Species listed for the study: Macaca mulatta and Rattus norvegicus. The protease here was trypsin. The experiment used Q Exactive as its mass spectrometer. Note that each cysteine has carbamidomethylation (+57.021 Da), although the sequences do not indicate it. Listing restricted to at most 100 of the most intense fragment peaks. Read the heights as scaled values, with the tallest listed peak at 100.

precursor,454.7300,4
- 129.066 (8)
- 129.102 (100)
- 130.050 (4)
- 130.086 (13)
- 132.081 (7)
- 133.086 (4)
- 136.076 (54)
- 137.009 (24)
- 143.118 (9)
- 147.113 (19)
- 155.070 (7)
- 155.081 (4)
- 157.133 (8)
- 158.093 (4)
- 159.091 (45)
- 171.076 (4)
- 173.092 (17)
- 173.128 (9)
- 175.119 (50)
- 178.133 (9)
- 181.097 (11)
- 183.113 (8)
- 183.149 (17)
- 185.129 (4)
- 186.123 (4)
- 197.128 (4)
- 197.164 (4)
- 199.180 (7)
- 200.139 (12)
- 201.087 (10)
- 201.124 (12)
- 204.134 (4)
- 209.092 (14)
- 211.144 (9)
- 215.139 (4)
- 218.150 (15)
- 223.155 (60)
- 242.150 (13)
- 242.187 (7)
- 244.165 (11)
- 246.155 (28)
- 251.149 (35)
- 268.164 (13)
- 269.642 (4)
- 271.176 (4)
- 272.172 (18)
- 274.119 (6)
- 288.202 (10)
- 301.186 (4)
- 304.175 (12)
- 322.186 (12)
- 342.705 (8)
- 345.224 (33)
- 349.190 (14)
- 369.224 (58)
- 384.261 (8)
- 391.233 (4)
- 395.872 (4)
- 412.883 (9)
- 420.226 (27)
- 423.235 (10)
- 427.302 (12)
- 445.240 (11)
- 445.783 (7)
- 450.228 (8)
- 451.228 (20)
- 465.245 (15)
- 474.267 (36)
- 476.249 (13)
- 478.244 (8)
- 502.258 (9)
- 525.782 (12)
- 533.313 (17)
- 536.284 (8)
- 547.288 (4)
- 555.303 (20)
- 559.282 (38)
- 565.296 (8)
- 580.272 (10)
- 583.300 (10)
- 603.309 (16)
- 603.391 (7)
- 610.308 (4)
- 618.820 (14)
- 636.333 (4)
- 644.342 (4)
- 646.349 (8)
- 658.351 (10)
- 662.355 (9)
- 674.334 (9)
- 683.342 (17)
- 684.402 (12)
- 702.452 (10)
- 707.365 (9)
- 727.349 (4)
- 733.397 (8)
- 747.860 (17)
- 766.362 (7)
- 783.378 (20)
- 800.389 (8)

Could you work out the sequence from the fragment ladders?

The neutral mass is 1814.891 Da for the 4+ precursor at m/z 454.7300.

We read the y series from the C-terminus, starting from water plus a proton (19.018):
y1 175.119: +156.101 = R
y2 246.155: +71.036 = A
y3 345.224: +99.069 = V
y4 474.267: +129.043 = E
y5 603.309: +129.042 = E
y6 766.362: +163.053 = Y
Gap from the last y ion to MH+: 1049.54 = an unassigned stretch

In the b series, reading runs from the N-terminus and begins at a proton (1.007):
b2 251.149: +250.142 = possibly H + L/I
b3 322.186: +71.037 = A
b4 451.228: +129.042 = E
b5 580.272: +129.044 = E

Between the cleavages of b 580.272 and y 766.362, by the precursor mass: 470.27 = an unassigned stretch

That gives [250.142 Da]AEE[470.27 Da]YEEVAR; these steps do not settle the rest.

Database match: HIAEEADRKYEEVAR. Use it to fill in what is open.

HI accounts for the 250.142 gap (calc. 250.143).
ADRK accounts for the 470.27 gap (calc. 470.260).
Calculated mass 1814.891 Da; observed 1814.891 Da.

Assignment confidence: 99%
Ion assignments:
175.12 y1
246.16 y2
345.22 y3
474.27 y4
603.31 y5
766.36 y6
525.78 y8^2
583.30 y9^2
618.82 y10^2
412.88 y10^3
683.34 y11^2
747.86 y12^2
783.38 y13^2
251.15 b2
322.19 b3
451.23 b4
580.27 b5
158.09 y1-17
610.31 y10-17^2
674.33 y11-18^2
304.18 b3-18
223.16 a2
423.24 a4
450.23 precursor-18^4
136.08 Imm-Y